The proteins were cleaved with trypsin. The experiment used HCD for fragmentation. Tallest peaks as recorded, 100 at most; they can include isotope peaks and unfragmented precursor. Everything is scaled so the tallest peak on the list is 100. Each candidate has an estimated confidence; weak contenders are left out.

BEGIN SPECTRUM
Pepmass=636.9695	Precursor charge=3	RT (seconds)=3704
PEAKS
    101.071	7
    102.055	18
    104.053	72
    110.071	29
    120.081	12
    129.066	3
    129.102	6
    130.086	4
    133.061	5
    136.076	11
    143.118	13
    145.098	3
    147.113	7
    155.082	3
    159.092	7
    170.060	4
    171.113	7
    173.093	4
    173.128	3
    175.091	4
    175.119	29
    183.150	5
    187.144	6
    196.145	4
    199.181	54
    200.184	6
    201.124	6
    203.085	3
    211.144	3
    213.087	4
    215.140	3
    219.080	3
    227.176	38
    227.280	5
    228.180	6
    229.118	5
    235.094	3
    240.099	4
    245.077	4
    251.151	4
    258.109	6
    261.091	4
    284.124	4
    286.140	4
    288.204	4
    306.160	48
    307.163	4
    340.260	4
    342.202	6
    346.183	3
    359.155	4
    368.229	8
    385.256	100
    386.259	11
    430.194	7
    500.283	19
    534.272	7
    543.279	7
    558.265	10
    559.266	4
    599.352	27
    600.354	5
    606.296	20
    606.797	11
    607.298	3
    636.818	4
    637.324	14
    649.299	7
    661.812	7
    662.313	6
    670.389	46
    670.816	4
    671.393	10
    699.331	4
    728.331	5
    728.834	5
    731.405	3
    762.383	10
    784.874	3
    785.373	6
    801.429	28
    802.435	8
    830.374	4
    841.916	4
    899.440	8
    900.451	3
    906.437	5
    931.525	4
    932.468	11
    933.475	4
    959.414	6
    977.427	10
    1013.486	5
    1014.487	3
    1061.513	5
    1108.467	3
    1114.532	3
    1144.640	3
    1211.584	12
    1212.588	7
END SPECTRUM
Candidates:
- ATEQLSSMEMMAVDPLR, probability 0.99
Formula: C78H133N21O28S3 | Theoretical neutral mass: 1907.8791 Da | Precursor error: +4.0 ppm | Share of listed intensity explained: 53% | Bonds covered: 12 of 16 | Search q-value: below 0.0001
Matched peaks: 101.071: imm. Q, 102.055: imm. E, 104.053: imm. M, 143.118: int. AV-28, 145.098: a2, 155.082: b2-18, 171.113: int. AV, 173.093: b2, 173.128: int. LS-28, 175.091: int. MA-28, 175.119: y1, 183.150: int. PL-28, 201.124: int. LS, 203.085: int. MA, 211.144: int. PL, 213.087: int. DP, 219.080: int. SM, 240.099: int. EQ-18, 258.109: int. EQ, 261.091: int. ME, 284.124: b3-18, 286.140: int. AVD, 288.204: y2, 359.155: int. TEQ, 368.229: y3-17, 385.256: y3, 386.259: y3 13C, 430.194: b4, 500.283: y4, 543.279: b5, 599.352: y5, 600.354: y5 13C, 670.389: y6, 671.393: y6 13C, 699.331: b7-18, 801.429: y7, 802.435: y7 13C, 830.374: b8-18, 932.468: y8, 933.475: y8 13C, 959.414: b9-18, 977.427: b9, 1061.513: y9, 1108.467: b10